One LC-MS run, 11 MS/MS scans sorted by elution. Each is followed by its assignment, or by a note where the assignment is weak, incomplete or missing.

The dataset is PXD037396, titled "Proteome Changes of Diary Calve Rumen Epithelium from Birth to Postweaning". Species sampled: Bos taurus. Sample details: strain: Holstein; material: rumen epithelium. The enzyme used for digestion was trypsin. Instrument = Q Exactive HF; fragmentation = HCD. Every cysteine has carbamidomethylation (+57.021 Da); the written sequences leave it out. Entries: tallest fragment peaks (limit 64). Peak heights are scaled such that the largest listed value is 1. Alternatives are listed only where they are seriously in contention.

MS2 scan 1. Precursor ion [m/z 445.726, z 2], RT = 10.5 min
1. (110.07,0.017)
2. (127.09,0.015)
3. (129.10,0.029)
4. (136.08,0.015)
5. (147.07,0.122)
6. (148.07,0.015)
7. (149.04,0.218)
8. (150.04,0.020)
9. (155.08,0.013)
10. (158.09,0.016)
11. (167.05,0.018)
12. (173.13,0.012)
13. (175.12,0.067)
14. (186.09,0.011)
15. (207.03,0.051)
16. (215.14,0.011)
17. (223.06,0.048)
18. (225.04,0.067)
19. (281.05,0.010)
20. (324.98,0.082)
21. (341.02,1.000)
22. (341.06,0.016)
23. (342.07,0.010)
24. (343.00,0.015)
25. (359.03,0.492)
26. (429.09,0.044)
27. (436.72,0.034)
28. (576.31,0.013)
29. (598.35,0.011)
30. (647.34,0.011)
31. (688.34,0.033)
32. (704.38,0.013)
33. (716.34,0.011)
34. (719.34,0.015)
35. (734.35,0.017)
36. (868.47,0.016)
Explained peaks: nothing assigned
Call: not identified

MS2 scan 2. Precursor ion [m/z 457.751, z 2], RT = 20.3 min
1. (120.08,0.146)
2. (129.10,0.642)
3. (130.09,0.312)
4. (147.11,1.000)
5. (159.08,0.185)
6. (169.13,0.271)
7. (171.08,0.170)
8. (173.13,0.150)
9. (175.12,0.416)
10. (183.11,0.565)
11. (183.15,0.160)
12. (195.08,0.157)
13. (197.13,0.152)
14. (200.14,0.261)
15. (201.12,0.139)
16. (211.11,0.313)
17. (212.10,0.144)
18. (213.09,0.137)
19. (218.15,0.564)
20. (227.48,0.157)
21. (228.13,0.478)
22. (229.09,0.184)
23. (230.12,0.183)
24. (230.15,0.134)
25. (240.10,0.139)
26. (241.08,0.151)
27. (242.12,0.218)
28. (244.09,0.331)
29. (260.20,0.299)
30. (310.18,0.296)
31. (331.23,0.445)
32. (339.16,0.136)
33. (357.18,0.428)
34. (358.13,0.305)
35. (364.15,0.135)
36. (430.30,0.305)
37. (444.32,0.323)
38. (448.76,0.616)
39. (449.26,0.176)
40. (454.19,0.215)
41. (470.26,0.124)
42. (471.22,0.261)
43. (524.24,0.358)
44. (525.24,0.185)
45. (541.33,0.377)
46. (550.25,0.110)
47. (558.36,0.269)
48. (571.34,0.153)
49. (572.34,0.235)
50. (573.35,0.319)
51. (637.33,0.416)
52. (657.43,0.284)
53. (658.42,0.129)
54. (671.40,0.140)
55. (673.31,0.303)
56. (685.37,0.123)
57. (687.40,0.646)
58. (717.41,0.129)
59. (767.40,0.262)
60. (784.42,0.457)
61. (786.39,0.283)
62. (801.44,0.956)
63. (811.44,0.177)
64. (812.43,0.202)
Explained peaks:
147.11,y1 +K
671.40,y7
244.09,b2 +QD
357.18,b3 +I
471.22,b5 +GG
129.10,y1-18
130.09,y1-17
339.16,b3-18
454.19,b5-17
Call: QDIGGLSPK
Match confidence: 25%
Close rivals: KLSFEYK 15%; none of these 60%
Another sequence also explains some of the peaks.

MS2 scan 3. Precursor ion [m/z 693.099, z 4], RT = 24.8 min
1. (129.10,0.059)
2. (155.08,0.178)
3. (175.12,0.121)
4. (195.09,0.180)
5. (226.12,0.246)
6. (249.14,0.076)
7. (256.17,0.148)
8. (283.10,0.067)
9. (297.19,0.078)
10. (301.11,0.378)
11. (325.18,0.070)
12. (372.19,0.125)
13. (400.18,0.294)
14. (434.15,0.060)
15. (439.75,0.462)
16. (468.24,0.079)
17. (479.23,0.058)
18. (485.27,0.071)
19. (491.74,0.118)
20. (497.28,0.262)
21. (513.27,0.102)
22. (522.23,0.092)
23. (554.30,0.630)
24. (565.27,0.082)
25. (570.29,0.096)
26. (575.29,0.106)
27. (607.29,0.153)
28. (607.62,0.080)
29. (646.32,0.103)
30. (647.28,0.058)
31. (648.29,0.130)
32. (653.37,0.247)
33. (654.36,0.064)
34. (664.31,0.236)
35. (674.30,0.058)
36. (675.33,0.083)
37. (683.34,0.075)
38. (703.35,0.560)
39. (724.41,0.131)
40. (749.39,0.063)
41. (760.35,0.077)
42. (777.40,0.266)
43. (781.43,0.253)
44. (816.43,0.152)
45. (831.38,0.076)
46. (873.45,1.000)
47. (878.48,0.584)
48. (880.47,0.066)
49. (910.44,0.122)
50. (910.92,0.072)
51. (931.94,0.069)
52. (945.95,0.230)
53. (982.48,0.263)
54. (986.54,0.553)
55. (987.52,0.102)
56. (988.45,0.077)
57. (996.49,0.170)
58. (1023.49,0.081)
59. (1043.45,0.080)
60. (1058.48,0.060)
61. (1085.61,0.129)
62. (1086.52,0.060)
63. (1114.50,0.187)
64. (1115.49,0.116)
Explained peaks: nothing assigned
Call: none found

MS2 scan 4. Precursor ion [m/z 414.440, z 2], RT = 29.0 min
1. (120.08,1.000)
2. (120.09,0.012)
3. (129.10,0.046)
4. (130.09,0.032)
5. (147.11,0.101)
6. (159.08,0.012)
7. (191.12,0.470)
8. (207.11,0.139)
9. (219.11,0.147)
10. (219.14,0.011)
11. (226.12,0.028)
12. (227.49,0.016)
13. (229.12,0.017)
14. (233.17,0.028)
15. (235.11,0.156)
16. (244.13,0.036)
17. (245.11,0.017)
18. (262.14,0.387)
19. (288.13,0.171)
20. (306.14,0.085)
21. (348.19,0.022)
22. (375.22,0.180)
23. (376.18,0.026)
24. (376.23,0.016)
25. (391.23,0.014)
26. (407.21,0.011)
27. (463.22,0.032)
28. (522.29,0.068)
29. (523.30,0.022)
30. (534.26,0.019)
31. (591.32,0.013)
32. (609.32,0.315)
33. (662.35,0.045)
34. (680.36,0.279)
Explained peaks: nothing assigned
Call: unknown

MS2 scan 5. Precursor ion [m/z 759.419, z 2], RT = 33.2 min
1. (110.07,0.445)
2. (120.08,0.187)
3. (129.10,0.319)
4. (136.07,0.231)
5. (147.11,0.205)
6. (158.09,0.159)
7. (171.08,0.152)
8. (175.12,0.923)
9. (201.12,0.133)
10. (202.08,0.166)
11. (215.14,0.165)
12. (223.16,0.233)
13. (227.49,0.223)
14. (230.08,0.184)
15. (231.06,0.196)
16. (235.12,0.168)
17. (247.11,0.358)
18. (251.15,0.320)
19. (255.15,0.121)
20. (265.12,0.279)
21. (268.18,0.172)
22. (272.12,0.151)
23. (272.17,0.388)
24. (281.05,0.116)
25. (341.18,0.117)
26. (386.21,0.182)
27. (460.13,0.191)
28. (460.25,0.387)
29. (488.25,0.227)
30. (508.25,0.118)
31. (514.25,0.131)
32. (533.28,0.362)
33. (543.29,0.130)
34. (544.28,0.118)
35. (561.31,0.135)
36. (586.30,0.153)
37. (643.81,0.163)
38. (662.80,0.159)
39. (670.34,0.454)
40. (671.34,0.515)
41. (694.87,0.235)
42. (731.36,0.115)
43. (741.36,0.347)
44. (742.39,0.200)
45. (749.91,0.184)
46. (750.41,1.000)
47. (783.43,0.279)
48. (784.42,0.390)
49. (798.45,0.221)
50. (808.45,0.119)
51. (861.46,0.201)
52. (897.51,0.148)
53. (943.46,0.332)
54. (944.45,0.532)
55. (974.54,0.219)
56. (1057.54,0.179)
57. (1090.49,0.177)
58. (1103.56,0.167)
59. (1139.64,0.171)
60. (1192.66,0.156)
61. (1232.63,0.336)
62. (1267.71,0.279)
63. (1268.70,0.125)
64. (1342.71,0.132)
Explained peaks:
175.12,y1 +R
561.31,y5
861.46,y8 +SNV
974.54,y9 +L
1232.63,y11 +EE
694.87,y12^2 +R
543.29,b4
1342.71,b12
158.09,y1-17
268.18,b2-17
749.91,precursor-18^2
750.41,precursor-17^2
Call: KREELSNVLAAMR at M+1
Match confidence: 90%
Close rivals: -
Mods: none

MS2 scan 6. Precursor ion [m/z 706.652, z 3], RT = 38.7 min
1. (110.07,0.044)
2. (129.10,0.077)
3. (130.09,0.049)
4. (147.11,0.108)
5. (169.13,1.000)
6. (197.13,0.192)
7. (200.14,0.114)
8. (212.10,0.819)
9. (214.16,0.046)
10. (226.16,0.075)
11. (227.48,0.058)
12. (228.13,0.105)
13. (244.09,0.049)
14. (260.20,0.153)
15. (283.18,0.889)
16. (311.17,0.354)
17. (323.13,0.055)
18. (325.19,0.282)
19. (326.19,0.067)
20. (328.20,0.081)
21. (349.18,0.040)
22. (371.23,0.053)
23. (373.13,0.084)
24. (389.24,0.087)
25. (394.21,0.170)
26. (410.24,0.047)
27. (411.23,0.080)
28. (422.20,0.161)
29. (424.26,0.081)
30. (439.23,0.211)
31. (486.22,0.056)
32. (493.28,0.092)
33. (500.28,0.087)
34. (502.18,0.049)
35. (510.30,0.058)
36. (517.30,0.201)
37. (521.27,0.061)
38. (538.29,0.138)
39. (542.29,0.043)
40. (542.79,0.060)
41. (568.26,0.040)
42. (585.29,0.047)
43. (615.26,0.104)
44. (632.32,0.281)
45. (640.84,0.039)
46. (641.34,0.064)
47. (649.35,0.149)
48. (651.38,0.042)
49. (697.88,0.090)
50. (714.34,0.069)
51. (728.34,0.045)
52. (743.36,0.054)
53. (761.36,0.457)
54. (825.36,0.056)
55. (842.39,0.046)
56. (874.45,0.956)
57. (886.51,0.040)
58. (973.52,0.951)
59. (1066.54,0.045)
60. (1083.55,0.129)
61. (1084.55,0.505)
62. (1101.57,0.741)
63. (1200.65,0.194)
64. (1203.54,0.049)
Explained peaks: nothing assigned
Call: unidentified
A peptide near this m/z would explain some peaks: GGPVQVLEDQELK/2 at m/z 706.37, with y1 147.11, b3 212.10, y2 260.20, b4 311.17, y3 389.24, b5 439.23, y4 517.30, y5 632.32, b7 651.38, y6 761.36, y7 874.45, y8 973.52, y9 1101.57, y10 1200.65

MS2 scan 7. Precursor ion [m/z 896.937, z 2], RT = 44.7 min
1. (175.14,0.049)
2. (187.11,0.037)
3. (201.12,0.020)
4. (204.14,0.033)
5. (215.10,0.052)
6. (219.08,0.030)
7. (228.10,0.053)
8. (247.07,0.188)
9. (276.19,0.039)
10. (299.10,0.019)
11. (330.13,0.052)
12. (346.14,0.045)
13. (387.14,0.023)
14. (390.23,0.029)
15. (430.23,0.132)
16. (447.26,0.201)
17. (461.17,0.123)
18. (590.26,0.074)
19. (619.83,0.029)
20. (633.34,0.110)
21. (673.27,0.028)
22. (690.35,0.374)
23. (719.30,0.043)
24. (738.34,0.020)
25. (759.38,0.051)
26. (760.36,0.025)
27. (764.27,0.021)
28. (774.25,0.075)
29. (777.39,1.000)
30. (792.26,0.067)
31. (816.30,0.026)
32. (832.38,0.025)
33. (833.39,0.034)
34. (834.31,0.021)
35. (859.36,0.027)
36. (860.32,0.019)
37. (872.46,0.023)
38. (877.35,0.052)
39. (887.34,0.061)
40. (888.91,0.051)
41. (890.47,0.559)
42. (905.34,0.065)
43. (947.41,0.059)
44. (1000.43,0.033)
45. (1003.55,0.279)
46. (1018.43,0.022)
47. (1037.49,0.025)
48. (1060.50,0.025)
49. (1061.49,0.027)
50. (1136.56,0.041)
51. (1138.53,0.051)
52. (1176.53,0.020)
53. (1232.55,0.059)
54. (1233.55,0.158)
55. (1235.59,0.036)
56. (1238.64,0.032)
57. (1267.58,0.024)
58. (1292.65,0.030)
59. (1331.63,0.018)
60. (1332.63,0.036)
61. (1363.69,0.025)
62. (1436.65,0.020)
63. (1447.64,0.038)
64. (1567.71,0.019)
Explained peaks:
738.34,y6
1037.49,y9 +IAD
1136.56,y10 +V
1292.65,y12 +GV
1363.69,y13 +A
299.10,b3-18
Call: NDSLAGVVIADSEYPSR
Match confidence: 55%
Close rivals: none of these 45%
Probably mixed in: MDVDVGDIDIECPEGK/2 at m/z 896.39, with y2 204.14, b2 247.07, b3 346.14, y4 430.23, b4 461.17, y5 590.26, y6 719.30, y7 832.38, y8 947.41, y9 1060.50, y11 1232.55

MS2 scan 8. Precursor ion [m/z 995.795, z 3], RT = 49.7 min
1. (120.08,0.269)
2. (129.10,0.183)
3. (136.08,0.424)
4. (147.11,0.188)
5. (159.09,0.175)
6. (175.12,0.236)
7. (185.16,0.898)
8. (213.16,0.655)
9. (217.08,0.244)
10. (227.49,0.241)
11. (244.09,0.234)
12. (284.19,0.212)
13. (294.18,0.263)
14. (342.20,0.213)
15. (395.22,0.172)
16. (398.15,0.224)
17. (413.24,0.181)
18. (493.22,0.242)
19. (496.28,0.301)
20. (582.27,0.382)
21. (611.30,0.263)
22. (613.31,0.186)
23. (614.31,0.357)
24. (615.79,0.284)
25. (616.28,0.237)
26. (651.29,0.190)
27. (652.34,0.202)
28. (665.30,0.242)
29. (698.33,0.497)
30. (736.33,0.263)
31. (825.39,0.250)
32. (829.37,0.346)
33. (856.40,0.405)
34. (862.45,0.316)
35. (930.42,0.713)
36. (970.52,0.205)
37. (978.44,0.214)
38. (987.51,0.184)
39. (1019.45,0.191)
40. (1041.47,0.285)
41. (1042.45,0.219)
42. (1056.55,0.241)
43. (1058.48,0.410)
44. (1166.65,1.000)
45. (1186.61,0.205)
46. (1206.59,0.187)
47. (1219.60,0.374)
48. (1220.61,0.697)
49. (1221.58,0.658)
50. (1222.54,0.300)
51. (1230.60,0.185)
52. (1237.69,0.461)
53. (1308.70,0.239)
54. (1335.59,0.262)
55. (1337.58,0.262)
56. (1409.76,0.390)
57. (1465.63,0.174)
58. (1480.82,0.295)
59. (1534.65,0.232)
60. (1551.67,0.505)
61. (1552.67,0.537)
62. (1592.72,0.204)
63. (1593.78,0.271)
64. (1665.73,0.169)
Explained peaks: nothing assigned
Call: unknown

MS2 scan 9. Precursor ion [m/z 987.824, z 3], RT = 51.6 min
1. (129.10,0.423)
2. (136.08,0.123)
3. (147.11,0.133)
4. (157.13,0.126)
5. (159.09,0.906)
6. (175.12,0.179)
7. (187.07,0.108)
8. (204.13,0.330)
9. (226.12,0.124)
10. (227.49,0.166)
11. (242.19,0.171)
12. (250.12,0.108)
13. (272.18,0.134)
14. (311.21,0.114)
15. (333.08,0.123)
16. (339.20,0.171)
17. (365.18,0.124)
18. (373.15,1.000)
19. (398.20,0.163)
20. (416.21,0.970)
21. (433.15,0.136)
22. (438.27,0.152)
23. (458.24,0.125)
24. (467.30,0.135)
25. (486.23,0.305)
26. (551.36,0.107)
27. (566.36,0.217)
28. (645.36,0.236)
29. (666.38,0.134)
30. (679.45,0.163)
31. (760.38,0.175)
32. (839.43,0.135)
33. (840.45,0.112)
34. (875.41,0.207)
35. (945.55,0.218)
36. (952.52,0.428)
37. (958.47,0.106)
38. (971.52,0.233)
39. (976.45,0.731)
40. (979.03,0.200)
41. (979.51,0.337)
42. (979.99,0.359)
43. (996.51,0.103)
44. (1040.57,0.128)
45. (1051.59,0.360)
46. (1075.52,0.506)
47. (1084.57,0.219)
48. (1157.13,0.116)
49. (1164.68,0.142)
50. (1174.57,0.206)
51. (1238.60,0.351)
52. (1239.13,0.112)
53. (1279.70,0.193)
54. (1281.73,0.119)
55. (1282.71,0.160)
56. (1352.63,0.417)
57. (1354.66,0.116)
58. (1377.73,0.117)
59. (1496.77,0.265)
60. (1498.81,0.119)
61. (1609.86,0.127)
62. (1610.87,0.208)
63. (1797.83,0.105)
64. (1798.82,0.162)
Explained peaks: nothing assigned
Call: no reliable match

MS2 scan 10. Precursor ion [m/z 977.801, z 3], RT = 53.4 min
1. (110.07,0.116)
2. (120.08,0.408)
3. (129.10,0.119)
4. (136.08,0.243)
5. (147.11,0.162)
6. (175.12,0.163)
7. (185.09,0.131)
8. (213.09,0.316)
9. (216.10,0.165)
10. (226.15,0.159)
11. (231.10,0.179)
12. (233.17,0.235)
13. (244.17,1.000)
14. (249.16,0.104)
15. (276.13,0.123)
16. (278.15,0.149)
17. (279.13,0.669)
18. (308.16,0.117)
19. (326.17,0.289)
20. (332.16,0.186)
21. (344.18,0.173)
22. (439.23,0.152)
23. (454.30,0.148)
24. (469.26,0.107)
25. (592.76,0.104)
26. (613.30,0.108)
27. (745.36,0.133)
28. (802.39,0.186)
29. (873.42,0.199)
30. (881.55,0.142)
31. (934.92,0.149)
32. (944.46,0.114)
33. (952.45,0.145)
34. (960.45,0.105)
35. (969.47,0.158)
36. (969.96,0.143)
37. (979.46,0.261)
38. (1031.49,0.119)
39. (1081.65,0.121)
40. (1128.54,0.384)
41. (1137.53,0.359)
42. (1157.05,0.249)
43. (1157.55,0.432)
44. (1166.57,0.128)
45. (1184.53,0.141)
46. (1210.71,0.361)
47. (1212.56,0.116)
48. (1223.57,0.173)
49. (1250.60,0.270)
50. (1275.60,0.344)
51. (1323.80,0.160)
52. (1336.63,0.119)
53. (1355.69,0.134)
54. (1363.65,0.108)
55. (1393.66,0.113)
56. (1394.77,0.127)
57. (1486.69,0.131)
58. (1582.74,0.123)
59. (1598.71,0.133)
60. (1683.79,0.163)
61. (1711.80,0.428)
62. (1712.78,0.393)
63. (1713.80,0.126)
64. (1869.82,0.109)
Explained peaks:
175.12,y1 +R
745.36,y6
802.39,y7 +G
873.42,y8 +A
944.46,y9 +A
1031.49,y10 +S
1128.54,y11 +P
1275.60,y12 +F
1336.63,y24^2
332.16,internal FPS
110.07,imm H
120.08,imm F
136.08,imm Y
Call: SGDNCLLYTHLPLDGFPSAAGPEALCR
Match confidence: 90%
Close rivals: -
Mods: only the fixed ones | Protein match: Laminin subunit alpha-5 (LAMA5, A0A3Q1MA79)

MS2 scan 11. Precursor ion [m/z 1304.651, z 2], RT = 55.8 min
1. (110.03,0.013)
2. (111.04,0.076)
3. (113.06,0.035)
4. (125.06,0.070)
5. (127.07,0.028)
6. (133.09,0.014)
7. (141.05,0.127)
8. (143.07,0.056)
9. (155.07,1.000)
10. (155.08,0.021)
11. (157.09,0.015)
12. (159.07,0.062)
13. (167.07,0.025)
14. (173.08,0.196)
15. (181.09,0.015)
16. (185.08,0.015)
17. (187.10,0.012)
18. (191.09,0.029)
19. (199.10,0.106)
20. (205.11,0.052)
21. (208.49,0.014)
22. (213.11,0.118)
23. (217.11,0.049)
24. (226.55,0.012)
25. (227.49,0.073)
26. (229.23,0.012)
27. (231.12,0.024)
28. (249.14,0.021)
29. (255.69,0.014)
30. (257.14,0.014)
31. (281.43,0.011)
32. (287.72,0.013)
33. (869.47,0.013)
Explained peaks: nothing assigned
Call: no confident match